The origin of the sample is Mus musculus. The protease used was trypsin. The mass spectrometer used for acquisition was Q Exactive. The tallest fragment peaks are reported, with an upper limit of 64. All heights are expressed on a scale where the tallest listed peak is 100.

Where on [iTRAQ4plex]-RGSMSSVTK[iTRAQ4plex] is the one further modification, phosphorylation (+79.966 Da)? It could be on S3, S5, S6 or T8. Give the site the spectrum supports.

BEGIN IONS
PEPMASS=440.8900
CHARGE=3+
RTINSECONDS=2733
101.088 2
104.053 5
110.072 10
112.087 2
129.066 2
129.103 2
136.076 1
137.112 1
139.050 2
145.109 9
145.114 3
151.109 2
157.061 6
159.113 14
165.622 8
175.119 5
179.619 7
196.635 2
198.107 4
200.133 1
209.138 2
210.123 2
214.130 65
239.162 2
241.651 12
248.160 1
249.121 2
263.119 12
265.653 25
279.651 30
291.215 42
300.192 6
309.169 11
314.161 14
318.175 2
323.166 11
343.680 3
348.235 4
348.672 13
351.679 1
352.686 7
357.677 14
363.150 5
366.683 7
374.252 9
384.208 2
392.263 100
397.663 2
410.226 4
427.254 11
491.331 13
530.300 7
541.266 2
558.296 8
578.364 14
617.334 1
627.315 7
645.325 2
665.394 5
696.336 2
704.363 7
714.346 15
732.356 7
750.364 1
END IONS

The modification resides on S3; written in full, [iTRAQ4plex]-RGS[Phospho]MSSVTK[iTRAQ4plex]. S3 fits b3++ at 263.119 and y5 at 665.394; the alternative, S5, fails to. The site that agrees with b3++ at 263.119, y4 at 578.364 and y5 at 665.394 is S3 and not S6. Judged by y2 at 392.263, y3 at 491.331 and y4 at 578.364, the fit is to S3 and not to T8.

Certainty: high
Fragment matches: 104.053 (imm M), 112.087 (imm R-NH3), 145.109 (whole tag), 151.109 (b1++), 179.619 (b2++), 196.635 (y2++), 214.130 (b3-H3PO4++), 263.119 (b3++), 279.651 (b4-H3PO4++), 291.215 (y1), 323.166 (b5-H3PO4++), 363.150 (b5-H2O++), 366.683 (b6-H3PO4++), 374.252 (y2-H2O), 392.263 (y2), 427.254 (b3-H3PO4), 491.331 (y3), 558.296 (b4-H3PO4), 578.364 (y4), 645.325 (b5-H3PO4), 665.394 (y5), 732.356 (b6-H3PO4)